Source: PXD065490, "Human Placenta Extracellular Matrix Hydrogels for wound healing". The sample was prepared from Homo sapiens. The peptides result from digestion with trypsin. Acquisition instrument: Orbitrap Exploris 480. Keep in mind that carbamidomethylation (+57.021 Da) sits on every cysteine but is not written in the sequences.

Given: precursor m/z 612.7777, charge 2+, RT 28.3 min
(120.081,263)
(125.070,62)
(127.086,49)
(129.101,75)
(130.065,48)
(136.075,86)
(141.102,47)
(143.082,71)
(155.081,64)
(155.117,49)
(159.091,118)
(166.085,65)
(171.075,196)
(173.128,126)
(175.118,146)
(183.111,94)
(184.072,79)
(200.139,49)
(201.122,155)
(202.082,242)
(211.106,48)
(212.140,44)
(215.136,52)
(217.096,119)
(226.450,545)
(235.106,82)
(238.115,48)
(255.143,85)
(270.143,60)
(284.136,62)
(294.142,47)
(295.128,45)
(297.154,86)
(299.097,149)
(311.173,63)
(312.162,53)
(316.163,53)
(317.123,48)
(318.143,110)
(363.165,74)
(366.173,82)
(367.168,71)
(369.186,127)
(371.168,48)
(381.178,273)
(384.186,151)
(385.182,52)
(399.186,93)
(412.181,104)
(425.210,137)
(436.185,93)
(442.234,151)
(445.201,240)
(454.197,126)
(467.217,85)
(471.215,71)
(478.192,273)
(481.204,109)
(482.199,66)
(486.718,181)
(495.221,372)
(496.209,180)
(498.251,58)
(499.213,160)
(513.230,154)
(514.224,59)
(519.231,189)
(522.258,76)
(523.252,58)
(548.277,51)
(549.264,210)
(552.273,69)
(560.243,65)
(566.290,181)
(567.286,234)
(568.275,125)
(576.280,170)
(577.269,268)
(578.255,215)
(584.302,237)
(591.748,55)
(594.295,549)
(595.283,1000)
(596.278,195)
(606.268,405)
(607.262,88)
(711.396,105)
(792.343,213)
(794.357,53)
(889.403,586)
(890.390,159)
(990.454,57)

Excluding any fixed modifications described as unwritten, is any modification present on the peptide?
Nope.

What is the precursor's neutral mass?
1223.541 Da, i.e. (m/z − 1.00728) × 2.

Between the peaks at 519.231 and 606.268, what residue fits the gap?
The spacing of 87.037 matches serine (S), whose residue mass is 87.032.

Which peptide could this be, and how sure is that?
1) FSTPWSPCSR [0.99]

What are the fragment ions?
120.08 -> F immonium, 159.09 -> W immonium, 175.12 -> y1, 217.10 -> b2-H2O, 235.11 -> b2, 318.14 -> b3-H2O, 371.17 -> int PWS, 385.18 -> int TPW, 445.20 -> y7^2, 486.72 -> y8-H2O^2, 519.23 -> y4, 606.27 -> y5, 792.34 -> y6, 889.40 -> y7

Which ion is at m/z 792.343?
m/z 792.343 is identified as y6, representing the last 6 residues (WSPCSR), charge 1+.

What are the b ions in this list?
b2.

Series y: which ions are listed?
y1, y4, y5, y6 and y7.